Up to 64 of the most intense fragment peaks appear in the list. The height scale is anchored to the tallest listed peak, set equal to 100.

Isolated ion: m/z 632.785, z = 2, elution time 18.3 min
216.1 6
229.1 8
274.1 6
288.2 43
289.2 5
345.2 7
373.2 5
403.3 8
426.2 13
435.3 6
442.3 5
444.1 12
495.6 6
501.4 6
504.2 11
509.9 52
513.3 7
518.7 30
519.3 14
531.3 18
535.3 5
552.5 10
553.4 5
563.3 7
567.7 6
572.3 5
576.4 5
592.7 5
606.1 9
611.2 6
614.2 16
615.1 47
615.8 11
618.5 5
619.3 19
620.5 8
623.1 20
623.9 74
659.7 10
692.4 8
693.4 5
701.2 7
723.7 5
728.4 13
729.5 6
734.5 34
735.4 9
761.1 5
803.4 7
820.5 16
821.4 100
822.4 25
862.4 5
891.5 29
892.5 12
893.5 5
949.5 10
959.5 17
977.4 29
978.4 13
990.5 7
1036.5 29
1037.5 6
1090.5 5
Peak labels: 403.3 (y3); 504.2 (y4); 619.3 (y5); 734.5 (y6); 821.4 (y7); 949.5 (y8); 1036.5 (y9); 518.7 (y9^2); 576.4 (y10^2); 229.1 (b2); 444.1 (b4); 531.3 (b5); 761.1 (b7); 862.4 (b8); 977.4 (b9); 1090.5 (b10); 803.4 (y7-H2O); 509.9 (y9-H2O^2); 426.2 (b4-H2O); 513.3 (b5-H2O); 959.5 (b9-H2O); 288.2 (y2 or a3); 623.9 (prec-H2O^2); 620.5 (y5+i); 735.4 (y6+i); 822.4 (y7+i); 978.4 (b9+i); 1037.5 (y9+i)
Candidate: LN[Deamidated]SQSDDTDIR, probability 98%
Modified residues: deamidation on N2; Elemental formula: C49H81N15O24; Calculated mass: 1263.5579 Da; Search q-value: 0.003; Protein: ATP synthase epsilon chain (atpC, P37812); Protein positions: 104-114; Taxon: Bacillus subtilis; Observed mass: 1263.555 Da

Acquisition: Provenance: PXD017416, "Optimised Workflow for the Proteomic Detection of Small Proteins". In terms of species, the sample is from Bacillus subtilis subsp. subtilis str. 168. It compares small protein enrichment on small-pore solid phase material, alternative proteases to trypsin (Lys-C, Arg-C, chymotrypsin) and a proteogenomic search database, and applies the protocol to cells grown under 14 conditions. Experimental condition: strain: 168 trp+; material: cells (intracellular proteins); extract: Arg-C digest; method: LTQ Orbitrap Elite, CID. Proteolytic enzyme: trypsin. The experiment used CID for fragmentation. The fragment scans are low resolution (about ±0.5 m/z).